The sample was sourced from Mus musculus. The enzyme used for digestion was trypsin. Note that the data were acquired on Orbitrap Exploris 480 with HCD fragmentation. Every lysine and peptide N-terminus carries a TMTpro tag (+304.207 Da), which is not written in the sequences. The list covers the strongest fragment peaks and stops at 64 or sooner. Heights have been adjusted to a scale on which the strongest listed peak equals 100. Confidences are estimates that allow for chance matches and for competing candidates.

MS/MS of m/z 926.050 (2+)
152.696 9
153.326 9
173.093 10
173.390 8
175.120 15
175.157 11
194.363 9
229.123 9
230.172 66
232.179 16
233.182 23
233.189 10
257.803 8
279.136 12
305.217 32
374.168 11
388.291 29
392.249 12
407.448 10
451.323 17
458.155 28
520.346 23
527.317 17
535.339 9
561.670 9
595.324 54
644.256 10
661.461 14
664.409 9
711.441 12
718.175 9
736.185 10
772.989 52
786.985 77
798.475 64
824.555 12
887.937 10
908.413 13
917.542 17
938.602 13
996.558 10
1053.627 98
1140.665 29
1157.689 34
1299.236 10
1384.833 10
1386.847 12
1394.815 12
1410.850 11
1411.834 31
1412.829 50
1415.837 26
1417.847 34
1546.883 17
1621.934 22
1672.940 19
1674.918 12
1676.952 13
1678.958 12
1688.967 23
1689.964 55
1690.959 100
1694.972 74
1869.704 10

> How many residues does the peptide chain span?
It has 8 residues.

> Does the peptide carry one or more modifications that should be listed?
None.

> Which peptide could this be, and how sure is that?
SKNDSKPY
Probability correct: 95%

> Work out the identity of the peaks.
279.136 -> y2, 305.217 -> intact tag, 392.249 -> b1, 527.317 -> b4^2, 711.441 -> y3, 786.985 -> b6^2, 798.475 -> y4, 824.555 -> b2, 917.542 -> parent-NH3^2, 938.602 -> b3, 1053.627 -> b4, 1140.665 -> b5

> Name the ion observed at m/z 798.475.
At m/z 798.475: y4, corresponding to the last 4 residues (SKPY), charge 1+.

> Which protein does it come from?
CUGBP Elav-like family member 1 (Celf1, P28659), residues 479 to 486; number of other genes with the same peptide: 1.